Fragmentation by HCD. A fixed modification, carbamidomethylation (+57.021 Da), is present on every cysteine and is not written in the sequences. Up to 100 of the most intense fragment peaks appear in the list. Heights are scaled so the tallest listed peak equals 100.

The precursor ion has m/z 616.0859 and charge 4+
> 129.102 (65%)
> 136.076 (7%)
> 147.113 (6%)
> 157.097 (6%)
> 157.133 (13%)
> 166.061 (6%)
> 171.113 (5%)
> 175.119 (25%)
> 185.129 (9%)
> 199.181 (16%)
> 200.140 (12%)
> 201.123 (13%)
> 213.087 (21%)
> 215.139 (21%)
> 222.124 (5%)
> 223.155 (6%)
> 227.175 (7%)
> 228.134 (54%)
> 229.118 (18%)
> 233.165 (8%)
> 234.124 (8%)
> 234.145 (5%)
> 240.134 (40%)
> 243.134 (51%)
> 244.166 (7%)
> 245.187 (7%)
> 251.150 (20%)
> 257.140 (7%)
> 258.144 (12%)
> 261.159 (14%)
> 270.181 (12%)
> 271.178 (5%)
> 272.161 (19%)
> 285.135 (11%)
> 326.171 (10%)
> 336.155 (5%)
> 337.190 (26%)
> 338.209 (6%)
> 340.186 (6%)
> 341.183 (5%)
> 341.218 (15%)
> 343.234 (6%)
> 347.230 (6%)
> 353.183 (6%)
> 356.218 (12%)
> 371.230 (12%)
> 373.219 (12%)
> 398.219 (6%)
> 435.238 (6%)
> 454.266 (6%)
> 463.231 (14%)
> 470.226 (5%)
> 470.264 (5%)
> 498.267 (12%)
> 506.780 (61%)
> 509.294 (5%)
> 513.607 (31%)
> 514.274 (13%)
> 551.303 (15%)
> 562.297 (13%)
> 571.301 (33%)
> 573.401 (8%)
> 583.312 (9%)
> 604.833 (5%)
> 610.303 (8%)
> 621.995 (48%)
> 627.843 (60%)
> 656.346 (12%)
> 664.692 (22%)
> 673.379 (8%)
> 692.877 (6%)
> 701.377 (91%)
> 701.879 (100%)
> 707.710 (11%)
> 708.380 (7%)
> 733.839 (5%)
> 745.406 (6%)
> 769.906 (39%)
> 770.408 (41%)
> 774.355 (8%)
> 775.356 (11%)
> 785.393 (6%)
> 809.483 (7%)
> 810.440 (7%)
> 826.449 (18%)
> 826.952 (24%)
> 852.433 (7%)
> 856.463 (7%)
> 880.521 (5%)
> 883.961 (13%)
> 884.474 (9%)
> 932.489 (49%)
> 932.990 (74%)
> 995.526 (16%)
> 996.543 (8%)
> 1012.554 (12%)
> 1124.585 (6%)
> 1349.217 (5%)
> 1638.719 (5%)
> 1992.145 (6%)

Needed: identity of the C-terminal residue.
R (arginine).

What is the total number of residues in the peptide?
21 residues long.

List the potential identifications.
(carb)-ALIEKPDIHFLEPLESGRPTR, near certain, 99%

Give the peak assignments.
175.119 (y1), 199.181 (internal-LI-CO), 200.140 (a2), 201.123 (internal-DI-CO), 213.087 (internal-PD), 215.139 (internal-IE-CO), 223.155 (internal-IH-CO), 227.175 (internal-LI), 228.134 (b2), 229.118 (internal-DI), 233.165 (internal-FL-CO), 240.134 (internal-EK-H2O), 243.134 (internal-IE), 251.150 (internal-IH), 257.140 (internal-HF-CO), 258.144 (internal-EK), 261.159 (internal-FL), 285.135 (internal-HF), 326.171 (internal-PDI), 337.190 (y6²⁺), 338.209 (internal-LIE-H2O), 340.186 (internal-LEP), 341.183 (internal-KPD), 341.218 (b3), 356.218 (internal-LIE), 371.230 (internal-IEK), 373.219 (y3), 398.219 (internal-IHF), 454.266 (internal-KPDI), 463.231 (internal-PDIH), 470.226 (internal-EKPD), 470.264 (b4), 498.267 (y9-NH3²⁺), 506.780 (y9²⁺), 513.607 (y13³⁺), 551.303 (y14³⁺), 562.297 (y10-H2O²⁺), 571.301 (y10²⁺), 610.303 (internal-PDIHF), 621.995 (y16³⁺), 627.843 (y11²⁺), 656.346 (y6-NH3), 664.692 (y17³⁺), 673.379 (y6), 701.377 (y12²⁺), 701.879 (y12²⁺ 13C), 707.710 (y18³⁺), 745.406 (y19³⁺), 769.906 (y13²⁺), 770.408 (y13²⁺ 13C), 785.393 (y7-NH3), 810.440 (b7), 826.449 (y14²⁺), 826.952 (y14²⁺ 13C), 883.961 (y15²⁺), 932.489 (y16²⁺), 932.990 (y16²⁺ 13C), 995.526 (y9-NH3), 996.543 (y17²⁺), 1012.554 (y9)